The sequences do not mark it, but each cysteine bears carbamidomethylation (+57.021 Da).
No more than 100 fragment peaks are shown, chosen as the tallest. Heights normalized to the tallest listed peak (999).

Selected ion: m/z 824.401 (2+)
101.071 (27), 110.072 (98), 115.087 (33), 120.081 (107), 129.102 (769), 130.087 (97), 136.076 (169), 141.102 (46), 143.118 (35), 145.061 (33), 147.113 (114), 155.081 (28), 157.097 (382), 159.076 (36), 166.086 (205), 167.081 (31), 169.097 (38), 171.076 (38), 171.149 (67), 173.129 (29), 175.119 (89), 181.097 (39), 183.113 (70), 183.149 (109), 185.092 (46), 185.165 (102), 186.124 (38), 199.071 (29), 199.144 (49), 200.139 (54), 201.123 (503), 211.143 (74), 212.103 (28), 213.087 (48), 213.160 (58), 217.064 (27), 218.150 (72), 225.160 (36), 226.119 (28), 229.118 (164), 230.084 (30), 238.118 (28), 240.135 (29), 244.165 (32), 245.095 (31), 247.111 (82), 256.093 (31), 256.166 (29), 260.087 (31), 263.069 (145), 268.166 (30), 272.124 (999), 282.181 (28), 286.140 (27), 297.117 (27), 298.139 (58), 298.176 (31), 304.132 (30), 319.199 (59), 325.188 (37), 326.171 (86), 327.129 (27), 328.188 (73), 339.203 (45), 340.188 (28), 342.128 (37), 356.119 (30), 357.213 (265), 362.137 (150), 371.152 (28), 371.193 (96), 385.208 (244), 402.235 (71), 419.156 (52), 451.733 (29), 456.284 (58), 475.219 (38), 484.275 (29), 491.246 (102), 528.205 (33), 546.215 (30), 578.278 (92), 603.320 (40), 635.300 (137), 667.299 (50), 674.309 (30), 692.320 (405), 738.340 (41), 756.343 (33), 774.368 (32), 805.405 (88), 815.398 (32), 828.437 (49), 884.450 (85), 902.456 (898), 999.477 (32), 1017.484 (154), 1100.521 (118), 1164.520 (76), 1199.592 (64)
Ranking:
1) GVDIVM[Oxidation]DPLGGSDTAKG - almost certain
Elemental formula: C68H114N18O27S
Intensity explained: 71%
Observed mass: 1646.787 Da
Matched peaks:
ion	m/z
y5	491.246
y6	578.278
y7	635.300
y8	692.320
y9	805.405
y10	902.456
y10++	451.733
y11	1017.484
y12	1164.520
b2	157.097
b3	272.124
b4	385.208
b5	484.275
y2-H2O	186.124
y8-H2O	674.309
y10-H2O	884.450
y11-H2O	999.477
y12-CH4SO	1100.521
y13-CH4SO	1199.592
a2	129.102
a4	357.213
a5	456.284
prec-H2O++	815.398
int GS	145.061
int PL-CO	183.149
int DP-CO	185.092
int IV-CO	185.165
int AK	200.139
int DI-CO	201.123
int PL	211.143
int DP	213.087
int IV	213.160
int DI	229.118
int VM[Oxidation]	247.111
int GSD	260.087
int M[Oxidation]D	263.069
int PLG	268.166
int PLGG	325.188
int DPL	326.171
int VDI	328.188
int VM[Oxidation]D	362.137
int DIVM[Oxidation]	475.219

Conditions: Taxonomy: Homo sapiens. Method used for fragmentation: HCD.